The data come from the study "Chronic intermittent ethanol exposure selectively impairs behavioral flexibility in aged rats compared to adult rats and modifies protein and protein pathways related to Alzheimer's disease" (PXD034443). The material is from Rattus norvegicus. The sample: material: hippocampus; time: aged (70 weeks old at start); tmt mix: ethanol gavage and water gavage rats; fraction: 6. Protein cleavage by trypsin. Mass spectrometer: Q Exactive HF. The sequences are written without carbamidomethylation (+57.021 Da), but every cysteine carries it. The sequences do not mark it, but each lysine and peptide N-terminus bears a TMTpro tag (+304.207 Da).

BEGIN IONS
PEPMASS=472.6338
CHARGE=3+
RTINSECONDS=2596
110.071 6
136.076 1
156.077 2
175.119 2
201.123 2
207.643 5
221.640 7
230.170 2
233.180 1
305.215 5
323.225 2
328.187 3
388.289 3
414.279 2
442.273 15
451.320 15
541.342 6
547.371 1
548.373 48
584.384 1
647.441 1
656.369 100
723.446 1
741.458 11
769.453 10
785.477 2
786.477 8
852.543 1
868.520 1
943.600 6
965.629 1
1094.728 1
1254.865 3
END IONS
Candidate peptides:
  HVDIVPK 99%
Modifications: only the fixed ones
Theoretical neutral mass: 1414.8793 Da
Mass error: +0.2 ppm
From protein: Ectopic P-granules 5 autophagy tethering factor (Epg5, A0A0G2JZ84)
Location: 2202-2208
Species: Rattus norvegicus
Residues whose order the peaks leave open: none
Marked peaks: 110.071: imm. H | 221.640: b_1^2 | 305.215: intact tag | 328.187: int. VDI | 414.279: a_1 | 442.273: b_1 | 451.320: y_1 | 541.342: b_2 | 548.373: y_2 | 647.441: y_3 | 656.369: b_3 | 741.458: a_4 | 769.453: b_4 | 868.520: b_5